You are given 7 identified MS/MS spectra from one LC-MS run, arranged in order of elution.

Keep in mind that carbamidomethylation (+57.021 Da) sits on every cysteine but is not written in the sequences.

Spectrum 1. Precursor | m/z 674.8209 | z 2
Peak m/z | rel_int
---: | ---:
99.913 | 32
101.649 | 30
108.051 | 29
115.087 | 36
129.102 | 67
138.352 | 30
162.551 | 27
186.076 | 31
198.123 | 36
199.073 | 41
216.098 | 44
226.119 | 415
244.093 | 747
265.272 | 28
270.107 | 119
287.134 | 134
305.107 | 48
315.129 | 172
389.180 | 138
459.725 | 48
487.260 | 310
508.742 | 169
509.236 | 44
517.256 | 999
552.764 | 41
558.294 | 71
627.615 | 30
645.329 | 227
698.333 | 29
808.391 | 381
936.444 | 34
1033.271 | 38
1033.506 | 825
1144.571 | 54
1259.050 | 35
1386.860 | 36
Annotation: {"487.260": "y4", "558.294": "y5 +A", "645.329": "y6 +S", "808.391": "y7 +Y", "936.444": "y8 +Q", "1033.506": "y9 +P", "517.256": "y9^2", "244.093": "b3 +GDA", "315.129": "b4 +A", "459.725": "y8-H2O^2", "508.742": "y9-NH3^2", "216.098": "a3", "287.134": "a4", "198.123": "int. PQ-CO", "226.119": "int. PQ", "389.180": "int. PQY"}
Call: GDAAPQYSAPQSR picked at isotope +1
ID confidence: 99%
Competing matches: none in contention
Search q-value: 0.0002
Observed mass: 1347.627 Da (M+1 peak)

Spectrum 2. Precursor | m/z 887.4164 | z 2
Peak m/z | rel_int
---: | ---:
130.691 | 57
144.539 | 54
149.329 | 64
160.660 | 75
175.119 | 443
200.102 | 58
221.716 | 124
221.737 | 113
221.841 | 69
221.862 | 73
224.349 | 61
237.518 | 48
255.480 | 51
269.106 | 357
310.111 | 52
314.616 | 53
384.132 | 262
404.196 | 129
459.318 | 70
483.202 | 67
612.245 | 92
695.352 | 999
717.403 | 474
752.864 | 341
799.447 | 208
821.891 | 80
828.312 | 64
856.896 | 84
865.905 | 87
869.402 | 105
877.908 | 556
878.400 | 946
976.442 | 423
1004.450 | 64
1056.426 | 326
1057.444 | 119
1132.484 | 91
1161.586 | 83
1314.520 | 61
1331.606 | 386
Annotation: {"175.119": "y1 +R", "459.318": "y3 +KR", "717.403": "y5 +EE", "1161.586": "y9", "695.352": "y11^2 +VE", "752.864": "y12^2 +D", "269.106": "b2 +MH", "384.132": "b3 +D", "483.202": "b4 +V", "612.245": "b5 +E", "828.312": "b7 +SE", "1056.426": "b9 +LD", "1314.520": "b11 +EE", "877.908": "parent-H2O^2", "878.400": "parent-NH3^2"}
Call: MHDVESELDEEKRR picked at isotope +1
ID confidence: 99%
Competing matches: none in contention
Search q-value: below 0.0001
Observed mass: 1772.818 Da (M+1 peak)

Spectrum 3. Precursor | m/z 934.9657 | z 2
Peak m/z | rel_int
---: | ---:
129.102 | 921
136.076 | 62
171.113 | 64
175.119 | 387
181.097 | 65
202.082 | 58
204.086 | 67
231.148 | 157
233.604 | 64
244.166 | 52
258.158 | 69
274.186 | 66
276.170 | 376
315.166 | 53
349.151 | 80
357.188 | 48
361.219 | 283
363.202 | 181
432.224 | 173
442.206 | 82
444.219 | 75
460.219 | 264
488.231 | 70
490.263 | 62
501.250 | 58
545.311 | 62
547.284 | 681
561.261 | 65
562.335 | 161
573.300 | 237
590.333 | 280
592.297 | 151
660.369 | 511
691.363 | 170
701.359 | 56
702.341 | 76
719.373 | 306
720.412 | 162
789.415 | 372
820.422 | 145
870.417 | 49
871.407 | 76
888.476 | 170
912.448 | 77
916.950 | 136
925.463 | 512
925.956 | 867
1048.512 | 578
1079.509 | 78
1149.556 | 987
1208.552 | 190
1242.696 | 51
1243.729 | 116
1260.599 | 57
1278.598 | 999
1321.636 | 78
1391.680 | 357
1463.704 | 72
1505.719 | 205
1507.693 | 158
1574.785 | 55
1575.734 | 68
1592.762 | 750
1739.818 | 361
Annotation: {"175.119": "y1 +R", "274.186": "y2 +V", "361.219": "y3 +S", "490.263": "y4 +E", "547.284": "y5 +G", "660.369": "y6 +I", "789.415": "y7 +E", "888.476": "y8 +V", "1048.512": "y9 +C", "1149.556": "y10 +T", "1278.598": "y11 +E", "1391.680": "y12 +L", "1505.719": "y13 +N", "1592.762": "y14 +S", "1739.818": "y15 +F", "870.417": "y15^2", "276.170": "b2 +KF", "363.202": "b3 +S", "590.333": "b5 +NL", "719.373": "b6 +E", "820.422": "b7 +T", "1079.509": "b9 +CV", "1208.552": "b10 +E", "1321.636": "b11 +I", "1507.693": "b13 +GE", "1260.599": "y11-H2O", "1575.734": "y14-NH3", "258.158": "b2-H2O", "460.219": "b4-NH3", "573.300": "b5-NH3", "701.359": "b6-H2O", "702.341": "b6-NH3", "562.335": "a5", "925.463": "parent-H2O^2", "925.956": "parent-NH3^2", "171.113": "int. IG", "202.082": "int. SN", "315.166": "int. SNL", "349.151": "int. FSN"}
Call: KFSNLETCVEIGESVR picked at isotope +1
ID confidence: 99%
Competing matches: none in contention
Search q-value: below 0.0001
Observed mass: 1867.917 Da (M+1 peak)

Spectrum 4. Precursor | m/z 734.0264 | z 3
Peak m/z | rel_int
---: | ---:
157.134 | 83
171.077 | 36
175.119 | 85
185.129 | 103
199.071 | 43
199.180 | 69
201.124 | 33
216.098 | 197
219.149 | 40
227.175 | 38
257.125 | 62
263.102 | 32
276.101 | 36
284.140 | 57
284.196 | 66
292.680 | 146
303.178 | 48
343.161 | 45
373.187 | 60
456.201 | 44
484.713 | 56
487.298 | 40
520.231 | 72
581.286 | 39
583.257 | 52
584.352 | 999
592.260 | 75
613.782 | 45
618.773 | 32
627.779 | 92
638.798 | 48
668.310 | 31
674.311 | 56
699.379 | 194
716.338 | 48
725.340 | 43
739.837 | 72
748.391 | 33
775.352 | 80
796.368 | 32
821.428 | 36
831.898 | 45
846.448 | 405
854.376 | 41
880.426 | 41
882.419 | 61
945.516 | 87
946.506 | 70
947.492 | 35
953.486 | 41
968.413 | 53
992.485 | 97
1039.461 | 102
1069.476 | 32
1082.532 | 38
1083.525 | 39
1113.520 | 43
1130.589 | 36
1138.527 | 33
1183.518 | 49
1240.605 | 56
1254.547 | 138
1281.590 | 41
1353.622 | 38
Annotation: {"175.119": "y1 +R", "303.178": "y2 +Q", "487.298": "y4 +AI", "584.352": "y5 +P", "292.680": "y5^2", "699.379": "y6 +D", "846.448": "y7 +F", "945.516": "y8 +V", "1130.589": "y11 +GGA", "992.485": "y19^2", "216.098": "b2 +TN", "725.340": "b6", "796.368": "b7 +A", "1069.476": "b10 +SGE", "1183.518": "b12 +GG", "592.260": "b12^2", "1254.547": "b13 +A", "627.779": "b13^2", "1353.622": "b14 +V", "199.071": "b2-NH3", "583.257": "b12-H2O^2", "618.773": "b13-H2O^2", "668.310": "b14-H2O^2", "157.134": "int. AI-CO", "185.129": "int. AI", "263.102": "int. FD", "373.187": "int. PFQ", "581.286": "int. PFQHA"}
Call: TNPFQHASGEGGAVFDPAIQR picked at isotope +1
ID confidence: 99%
Competing matches: none in contention
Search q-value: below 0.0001
Observed mass: 2199.057 Da (M+1 peak)

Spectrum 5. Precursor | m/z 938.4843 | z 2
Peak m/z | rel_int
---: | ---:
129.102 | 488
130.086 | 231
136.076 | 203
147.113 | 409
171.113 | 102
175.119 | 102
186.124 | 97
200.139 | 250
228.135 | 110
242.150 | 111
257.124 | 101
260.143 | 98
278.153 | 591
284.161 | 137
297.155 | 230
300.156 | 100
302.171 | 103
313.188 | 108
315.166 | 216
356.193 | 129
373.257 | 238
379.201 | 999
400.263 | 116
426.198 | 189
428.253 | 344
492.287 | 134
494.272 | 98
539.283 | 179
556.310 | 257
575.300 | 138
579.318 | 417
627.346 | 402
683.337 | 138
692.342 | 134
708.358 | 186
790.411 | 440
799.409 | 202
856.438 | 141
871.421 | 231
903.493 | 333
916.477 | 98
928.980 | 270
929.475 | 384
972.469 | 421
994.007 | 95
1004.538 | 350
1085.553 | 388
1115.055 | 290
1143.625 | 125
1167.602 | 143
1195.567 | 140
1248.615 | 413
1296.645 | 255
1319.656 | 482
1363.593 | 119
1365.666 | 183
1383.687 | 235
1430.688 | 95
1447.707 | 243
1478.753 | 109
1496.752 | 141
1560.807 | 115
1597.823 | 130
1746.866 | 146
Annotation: {"147.113": "y1 +K", "278.153": "y2 +M", "379.201": "y3 +T", "492.287": "y4 +I", "579.318": "y5 +S", "708.358": "y6 +E", "871.421": "y7 +Y", "972.469": "y8 +T", "1085.553": "y9 +L", "1248.615": "y10 +Y", "1319.656": "y11 +A", "1447.707": "y12 +Q", "1560.807": "y13 +L", "1746.866": "y15 +GE", "186.124": "b2 +KG", "315.166": "b3 +E", "428.253": "b4 +L", "556.310": "b5 +Q", "627.346": "b6 +A", "790.411": "b7 +Y", "903.493": "b8 +L", "1004.538": "b9 +T", "1167.602": "b10 +Y", "1296.645": "b11 +E", "1383.687": "b12 +S", "692.342": "b12^2", "1496.752": "b13 +I", "1597.823": "b14 +T", "799.409": "b14^2", "129.102": "y1-H2O", "130.086": "y1-NH3", "260.143": "y2-H2O", "1430.688": "y12-NH3", "297.155": "b3-H2O", "539.283": "b5-NH3", "575.300": "b10-H2O^2", "1365.666": "b12-H2O", "683.337": "b12-H2O^2", "1478.753": "b13-H2O", "928.980": "parent-H2O^2", "929.475": "parent-NH3^2", "242.150": "int. LQ", "284.161": "int. SIT-H2O", "300.156": "int. GEL", "302.171": "int. SIT", "313.188": "int. LQA", "136.076": "imm. Y"}
Call: KGELQAYLTYESITMK picked at isotope +1
ID confidence: 99%
Competing matches: none in contention
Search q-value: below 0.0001
Observed mass: 1874.954 Da (M+1 peak)

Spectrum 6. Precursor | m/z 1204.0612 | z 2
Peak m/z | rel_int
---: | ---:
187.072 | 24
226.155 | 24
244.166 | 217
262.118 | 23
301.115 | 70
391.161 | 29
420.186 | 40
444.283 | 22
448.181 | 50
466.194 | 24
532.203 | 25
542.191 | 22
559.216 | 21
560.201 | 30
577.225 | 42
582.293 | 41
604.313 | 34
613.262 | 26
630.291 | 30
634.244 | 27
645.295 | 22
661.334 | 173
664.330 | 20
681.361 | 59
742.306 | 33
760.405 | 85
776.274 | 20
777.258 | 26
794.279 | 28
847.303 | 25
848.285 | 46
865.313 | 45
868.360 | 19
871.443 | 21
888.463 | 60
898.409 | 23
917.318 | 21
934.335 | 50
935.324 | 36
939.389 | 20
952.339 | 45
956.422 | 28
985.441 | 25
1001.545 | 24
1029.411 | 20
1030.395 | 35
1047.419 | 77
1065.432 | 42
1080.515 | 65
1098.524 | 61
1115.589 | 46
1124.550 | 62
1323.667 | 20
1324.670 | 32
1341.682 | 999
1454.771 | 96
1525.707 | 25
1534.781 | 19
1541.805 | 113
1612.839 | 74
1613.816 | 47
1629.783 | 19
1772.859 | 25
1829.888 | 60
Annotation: {"244.166": "y2 +PK", "444.283": "y4 +SI", "604.313": "y5 +C", "661.334": "y6 +G", "760.405": "y7 +V", "888.463": "y8 +Q", "1001.545": "y9 +L", "1115.589": "y10 +N", "1341.682": "y12 +PE", "1454.771": "y13 +I", "1541.805": "y14 +S", "1612.839": "y15 +A", "1772.859": "y16 +C", "1829.888": "y17 +G", "187.072": "b2 +GE", "301.115": "b3 +N", "448.181": "b4 +F", "577.225": "b5 +E", "634.244": "b6 +G", "794.279": "b7 +C", "865.313": "b8 +A", "952.339": "b9 +S", "1065.432": "b10 +I", "226.155": "y2-H2O", "871.443": "y8-NH3", "1323.667": "y12-H2O", "1324.670": "y12-NH3", "559.216": "b5-H2O", "560.201": "b5-NH3", "776.274": "b7-H2O", "777.258": "b7-NH3", "847.303": "b8-H2O", "848.285": "b8-NH3", "934.335": "b9-H2O", "935.324": "b9-NH3", "1047.419": "b10-H2O", "420.186": "a4", "262.118": "int. NF", "391.161": "int. ENF", "681.361": "int. PENLQV"}
Call: GENFEGCASIPENLQVGCSIPK picked at isotope +1
ID confidence: 99%
Competing matches: none in contention
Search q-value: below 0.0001
Observed mass: 2406.108 Da (M+1 peak)

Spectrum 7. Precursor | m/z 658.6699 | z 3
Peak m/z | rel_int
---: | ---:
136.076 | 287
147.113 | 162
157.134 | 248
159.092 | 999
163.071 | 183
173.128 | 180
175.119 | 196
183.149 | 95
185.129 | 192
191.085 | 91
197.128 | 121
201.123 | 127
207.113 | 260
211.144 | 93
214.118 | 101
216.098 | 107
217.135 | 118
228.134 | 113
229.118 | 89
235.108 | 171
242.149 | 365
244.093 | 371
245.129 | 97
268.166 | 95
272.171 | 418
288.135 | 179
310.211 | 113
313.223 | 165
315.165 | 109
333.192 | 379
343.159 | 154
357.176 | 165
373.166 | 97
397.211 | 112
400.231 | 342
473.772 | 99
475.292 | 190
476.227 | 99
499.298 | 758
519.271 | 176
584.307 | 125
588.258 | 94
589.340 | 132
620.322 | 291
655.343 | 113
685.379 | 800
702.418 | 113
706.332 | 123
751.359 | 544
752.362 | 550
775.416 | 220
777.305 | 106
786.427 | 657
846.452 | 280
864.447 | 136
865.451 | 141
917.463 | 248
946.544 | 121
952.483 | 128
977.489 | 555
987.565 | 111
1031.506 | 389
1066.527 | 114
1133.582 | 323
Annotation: {"175.119": "y1 +R", "272.171": "y2 +P", "400.231": "y3 +Q", "499.298": "y4 +V", "685.379": "y5 +W", "786.427": "y6 +T", "917.463": "y7 +M", "1031.506": "y8 +N", "242.149": "b3 +GAI", "357.176": "b4 +D", "584.307": "b6 +QV", "655.343": "b7 +A", "315.165": "int. TVN", "343.159": "int. DQV", "159.092": "imm. W"}
Call: GAIDQVASTVNMTWVQPR picked at isotope +1
ID confidence: 99%
Competing matches: none in contention
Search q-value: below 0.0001
Observed mass: 1972.988 Da (M+1 peak)

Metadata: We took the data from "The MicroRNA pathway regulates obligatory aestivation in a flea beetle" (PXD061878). Organism(s): Psylliodes chrysocephalus. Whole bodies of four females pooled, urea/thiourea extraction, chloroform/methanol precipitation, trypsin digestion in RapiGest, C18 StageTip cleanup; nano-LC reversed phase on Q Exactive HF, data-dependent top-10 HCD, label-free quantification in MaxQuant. Recorded for this sample: material: whole body, adult females (pool of 4). Protein digestion was performed with trypsin. Acquired with HCD fragmentation.